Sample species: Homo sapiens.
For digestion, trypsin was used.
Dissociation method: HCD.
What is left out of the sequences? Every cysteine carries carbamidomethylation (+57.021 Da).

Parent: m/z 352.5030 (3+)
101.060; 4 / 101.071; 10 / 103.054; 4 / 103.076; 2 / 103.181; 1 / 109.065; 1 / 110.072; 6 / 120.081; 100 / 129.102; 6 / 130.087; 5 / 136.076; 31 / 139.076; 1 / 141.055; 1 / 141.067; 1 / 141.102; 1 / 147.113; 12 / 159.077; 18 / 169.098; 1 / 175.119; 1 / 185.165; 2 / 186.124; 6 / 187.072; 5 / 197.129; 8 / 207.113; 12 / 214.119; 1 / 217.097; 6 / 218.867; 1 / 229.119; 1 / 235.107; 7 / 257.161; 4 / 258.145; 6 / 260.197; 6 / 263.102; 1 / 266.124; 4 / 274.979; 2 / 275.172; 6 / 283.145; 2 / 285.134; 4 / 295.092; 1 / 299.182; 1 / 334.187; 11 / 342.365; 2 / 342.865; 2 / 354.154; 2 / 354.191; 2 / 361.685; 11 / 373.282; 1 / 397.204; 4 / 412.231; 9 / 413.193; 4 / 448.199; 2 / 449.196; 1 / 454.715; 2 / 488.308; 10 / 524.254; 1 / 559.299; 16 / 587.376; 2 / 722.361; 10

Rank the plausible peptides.
FDAYFHQK
Certainty: almost certain, 99%

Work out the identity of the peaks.
- 101.071: imm Q
- 110.072: imm H
- 120.081: imm F
- 129.102: y1-H2O
- 130.087: y1-NH3
- 136.076: imm Y
- 147.113: y1
- 159.077: internal-DA-CO
- 187.072: internal-DA
- 235.107: a2
- 257.161: y2-H2O
- 258.145: y2-NH3
- 263.102: b2
- 266.124: internal-HQ
- 275.172: y2
- 285.134: internal-FH
- 361.685: y5^2+
- 397.204: y6^2+
- 412.231: y3
- 413.193: internal-FHQ
- 448.199: internal-YFH
- 454.715: y7^2+
- 559.299: y4
- 722.361: y5